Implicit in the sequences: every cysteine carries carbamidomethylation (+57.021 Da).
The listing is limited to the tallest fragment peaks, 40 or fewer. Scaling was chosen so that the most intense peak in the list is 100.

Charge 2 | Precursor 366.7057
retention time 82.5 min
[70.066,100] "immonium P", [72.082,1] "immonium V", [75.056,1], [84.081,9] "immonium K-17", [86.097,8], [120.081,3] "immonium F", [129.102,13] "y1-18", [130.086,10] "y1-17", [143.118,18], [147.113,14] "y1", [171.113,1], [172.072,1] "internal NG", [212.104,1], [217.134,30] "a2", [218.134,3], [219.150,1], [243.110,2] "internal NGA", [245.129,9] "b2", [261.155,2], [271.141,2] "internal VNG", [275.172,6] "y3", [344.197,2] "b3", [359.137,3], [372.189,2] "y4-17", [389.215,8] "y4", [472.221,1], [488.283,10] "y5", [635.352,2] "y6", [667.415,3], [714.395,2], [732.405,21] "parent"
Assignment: PFVNGAK
How sure: 99%
Also possible: none found
Theoretical neutral mass: 731.3966 Da
Error: +0.3 ppm
Matched intensity: 84%
Species: Helicobacter pylori
Measured neutral mass: 731.397 Da
Residues whose order the peaks leave open: G5-A6

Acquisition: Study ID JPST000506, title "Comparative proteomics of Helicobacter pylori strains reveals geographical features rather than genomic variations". Experimental condition: organism: Helicobacter pylori. Proteins were proteolysed with trypsin.